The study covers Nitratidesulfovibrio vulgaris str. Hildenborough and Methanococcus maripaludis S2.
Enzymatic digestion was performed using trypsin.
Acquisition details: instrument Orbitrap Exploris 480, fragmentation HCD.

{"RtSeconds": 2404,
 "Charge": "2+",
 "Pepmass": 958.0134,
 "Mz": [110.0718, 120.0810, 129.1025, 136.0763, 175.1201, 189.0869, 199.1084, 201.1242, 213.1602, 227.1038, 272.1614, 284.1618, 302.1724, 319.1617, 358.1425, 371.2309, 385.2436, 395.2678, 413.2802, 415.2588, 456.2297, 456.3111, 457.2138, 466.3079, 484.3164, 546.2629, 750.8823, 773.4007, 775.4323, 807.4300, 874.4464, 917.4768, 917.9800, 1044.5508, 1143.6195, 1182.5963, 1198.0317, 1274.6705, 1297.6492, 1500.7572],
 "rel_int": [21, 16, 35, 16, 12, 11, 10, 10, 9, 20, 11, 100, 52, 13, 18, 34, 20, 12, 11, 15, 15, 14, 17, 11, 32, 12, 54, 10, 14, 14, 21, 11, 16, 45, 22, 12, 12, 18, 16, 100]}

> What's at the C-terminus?
Lysine, symbol K.

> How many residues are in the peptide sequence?
It has 18 residues.

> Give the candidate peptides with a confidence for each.
STILPEMVGLTFAVHN[+0.9840]GK (confidence 90%)

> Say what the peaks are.
y14: 1500.76
b3-H2O: 284.16
y14++: 750.88
b3: 302.17
y10: 1044.55
y1-H2O: 129.10
internal-VGLT: 371.23
y11: 1143.62
Imm-H: 110.07
y8: 874.45
internal-PE: 227.10
internal-PEM: 358.14
y12: 1274.67
internal-PEMV: 457.21
Imm-F: 120.08
b4: 415.26
y15++: 807.43
y3: 319.16
internal-GLT: 272.16
b2: 189.09
internal-PE-CO: 199.11
y7: 773.40

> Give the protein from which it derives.
Small ribosomal subunit protein uS19 (rpsS, Q72CH6, Nitratidesulfovibrio vulgaris), residues 38 to 55.

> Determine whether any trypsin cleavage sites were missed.
No site was missed.

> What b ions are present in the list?
b2, b3 and b4.

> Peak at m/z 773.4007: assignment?
Peak at m/z 773.4007, assigned y7: the last 7 residues (FAVHNGK), charge 1+.